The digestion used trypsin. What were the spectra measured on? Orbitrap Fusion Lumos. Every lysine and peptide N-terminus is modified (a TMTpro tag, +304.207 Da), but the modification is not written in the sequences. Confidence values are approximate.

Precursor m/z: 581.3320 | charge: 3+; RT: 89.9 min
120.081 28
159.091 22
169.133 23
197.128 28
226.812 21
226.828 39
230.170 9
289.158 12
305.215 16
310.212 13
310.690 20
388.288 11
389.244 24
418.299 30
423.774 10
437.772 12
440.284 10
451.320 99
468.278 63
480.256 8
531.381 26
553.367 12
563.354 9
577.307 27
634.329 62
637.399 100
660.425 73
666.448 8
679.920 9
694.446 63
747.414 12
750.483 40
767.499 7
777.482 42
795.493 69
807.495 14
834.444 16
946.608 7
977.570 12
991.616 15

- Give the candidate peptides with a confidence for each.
  #1 LLEFTSLGPFTGR	99%

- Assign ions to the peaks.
  480.256 (y_4); 577.307 (y_5); 289.158 (y_5++); 634.329 (y_6); 747.414 (y_7); 834.444 (y_8); 418.299 (b_1); 531.381 (b_2); 660.425 (b_3); 807.495 (b_4); 977.570 (b_6-H2O); 120.081 (F immonium); 305.215 (tag ion)

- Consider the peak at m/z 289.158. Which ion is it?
  The peak at m/z 289.158 is assigned to y_5++, which represents the last 5 residues (PFTGR), charge 2+.

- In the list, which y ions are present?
  y4, y5, y6, y7 and y8.